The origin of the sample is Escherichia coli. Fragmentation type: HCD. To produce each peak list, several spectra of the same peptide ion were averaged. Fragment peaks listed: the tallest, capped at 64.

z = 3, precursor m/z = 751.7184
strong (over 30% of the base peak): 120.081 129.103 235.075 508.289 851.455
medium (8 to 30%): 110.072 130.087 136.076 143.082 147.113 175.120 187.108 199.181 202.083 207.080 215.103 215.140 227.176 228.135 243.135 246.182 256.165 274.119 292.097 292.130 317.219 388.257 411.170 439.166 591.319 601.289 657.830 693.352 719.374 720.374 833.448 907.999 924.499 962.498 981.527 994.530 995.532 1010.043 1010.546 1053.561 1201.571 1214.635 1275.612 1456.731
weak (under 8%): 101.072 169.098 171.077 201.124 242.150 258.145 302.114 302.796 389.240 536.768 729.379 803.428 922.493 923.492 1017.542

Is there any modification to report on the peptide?
Yes, this peptide carries oxidation on M1.

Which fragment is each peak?
y1: 147.113
y2: 246.182
y3: 317.219
y4: 388.257
y16++: 851.455
y17++: 907.999
y18++: 981.527
y19++: 1010.043
y20++: 1053.561
b2: 235.075
b3: 292.097
b4: 439.166
y1-H2O: 129.103
y1-NH3: 130.087
b2-CH4SO: 171.077
a2: 207.080
a4: 411.170
internal AA: 143.082
internal PA: 169.098
internal EL-CO: 215.140
internal AAV: 242.150
internal EL: 243.135
internal LAA: 256.165
internal SGF-H2O: 274.119
internal SGF: 292.130
imm(F): 120.081
y19++ isotope: 1010.546

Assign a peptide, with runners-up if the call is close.
#1 M(+15.99)SGFLPFSRPAMGVEELAAVK, near certain

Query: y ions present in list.
y1, y2, y3, y4, y16, y17, y18, y19 and y20.

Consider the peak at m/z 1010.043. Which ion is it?
The m/z 1010.043 peak is y19++, meaning the last 19 residues (GFLPFSRPAMGVEELAAVK), charge 2+.

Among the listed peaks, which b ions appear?
b2, b3 and b4.